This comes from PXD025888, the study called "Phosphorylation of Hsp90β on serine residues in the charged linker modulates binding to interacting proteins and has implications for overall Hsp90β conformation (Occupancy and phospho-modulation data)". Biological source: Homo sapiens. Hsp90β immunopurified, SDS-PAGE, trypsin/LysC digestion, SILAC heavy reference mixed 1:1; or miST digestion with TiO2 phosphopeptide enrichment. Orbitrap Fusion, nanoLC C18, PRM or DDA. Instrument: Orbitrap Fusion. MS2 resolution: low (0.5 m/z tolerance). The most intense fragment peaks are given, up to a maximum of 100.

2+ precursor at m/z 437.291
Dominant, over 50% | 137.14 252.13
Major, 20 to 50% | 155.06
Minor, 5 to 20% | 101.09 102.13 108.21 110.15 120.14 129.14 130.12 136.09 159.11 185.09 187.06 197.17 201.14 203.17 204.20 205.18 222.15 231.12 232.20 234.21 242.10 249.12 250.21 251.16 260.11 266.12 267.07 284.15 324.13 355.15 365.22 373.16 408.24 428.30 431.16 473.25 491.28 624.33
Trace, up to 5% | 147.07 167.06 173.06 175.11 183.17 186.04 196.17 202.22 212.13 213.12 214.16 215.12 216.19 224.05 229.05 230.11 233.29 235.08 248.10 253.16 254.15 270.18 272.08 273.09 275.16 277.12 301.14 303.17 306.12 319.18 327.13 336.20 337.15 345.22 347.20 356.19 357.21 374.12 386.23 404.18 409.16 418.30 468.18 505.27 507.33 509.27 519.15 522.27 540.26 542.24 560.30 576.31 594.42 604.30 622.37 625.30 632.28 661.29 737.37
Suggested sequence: K(+8)LSATIPK(+8)
Conf.: 99%
Modified residues: a heavy SILAC label on K1 and a heavy SILAC label on K8 | Monoisotopic mass: 872.5666 Da | Intensity explained: 32% | Bonds covered: 6 of 7 | Neutral mass: 872.567 Da
Assignments:
- 155.06: y1
- 252.13: y2
- 365.22: y3
- 624.33: y6
- 337.15: b3
- 408.24: b4
- 509.27: b5
- 622.37: b6
- 137.14: y1-H2O
- 319.18: b3-H2O
- 491.28: b5-H2O
- 222.15: a2
- 625.30: y6 iso1